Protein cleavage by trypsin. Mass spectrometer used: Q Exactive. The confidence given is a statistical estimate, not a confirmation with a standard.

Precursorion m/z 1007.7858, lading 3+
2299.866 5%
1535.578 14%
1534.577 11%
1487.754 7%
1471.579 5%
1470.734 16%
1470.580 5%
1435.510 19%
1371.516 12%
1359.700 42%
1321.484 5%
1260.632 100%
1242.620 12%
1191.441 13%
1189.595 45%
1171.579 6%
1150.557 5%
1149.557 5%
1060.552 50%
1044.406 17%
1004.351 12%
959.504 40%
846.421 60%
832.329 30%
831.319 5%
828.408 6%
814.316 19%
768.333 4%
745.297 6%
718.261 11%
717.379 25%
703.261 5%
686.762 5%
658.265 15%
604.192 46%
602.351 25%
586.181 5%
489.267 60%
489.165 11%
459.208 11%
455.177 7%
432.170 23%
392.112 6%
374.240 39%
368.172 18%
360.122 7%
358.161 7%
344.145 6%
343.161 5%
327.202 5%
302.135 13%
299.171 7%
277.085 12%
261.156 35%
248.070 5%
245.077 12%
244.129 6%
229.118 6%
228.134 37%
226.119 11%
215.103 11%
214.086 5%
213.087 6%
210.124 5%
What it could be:
- FM(ox)HPESSPDM(ox)EDVQVAETIEDIDLNK (99%)
Chemical formula: C127H197N31O50S2
Monoisotopic mass: 3020.3267 Da
Matched intensity: 93%
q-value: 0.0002
Observed mass: 3020.336 Da
Explained peaks: [(213.087, "int(PD)"), (215.103, "int(DV)"), (228.134, "int(VQ)"), (229.118, "int(DI)"), (244.129, "y2-NH3"), (245.077, "int(ED)"), (261.156, "y2"), (277.085, "int(M(ox)E)"), (299.171, "int(QVA)"), (302.135, "int(AET)"), (327.202, "int(VQV)"), (343.161, "int(DVQ)"), (344.145, "int(EDV)"), (358.161, "int(IED)"), (360.122, "int(PDM(ox))"), (368.172, "b3-CH4SO"), (374.240, "y3"), (392.112, "int(DM(ox)E)"), (432.170, "b3"), (459.208, "int(TIED)"), (489.165, "int(PDM(ox)E)"), (489.267, "y4"), (602.351, "y5"), (604.192, "int(PDM(ox)ED)"), (658.265, "b5"), (703.261, "int(PDM(ox)EDV)"), (717.379, "y6"), (718.261, "b12++"), (745.297, "b6"), (768.333, "b7-CH4SO"), (814.316, "b7-H2O"), (828.408, "y7-H2O"), (832.329, "b7"), (846.421, "y7"), (959.504, "y8"), (1044.406, "b9"), (1060.552, "y9"), (1171.579, "y10-H2O"), (1189.595, "y10"), (1191.441, "b10"), (1242.620, "y11-H2O"), (1260.632, "y11"), (1359.700, "y12"), (1371.516, "b12-CH4SO"), (1435.510, "b12"), (1470.580, "b13-CH4SO"), (1470.734, "y13-NH3"), (1471.579, "b13-CH4SO iso1"), (1487.754, "y13"), (1534.577, "b13"), (1535.578, "b13 iso1")]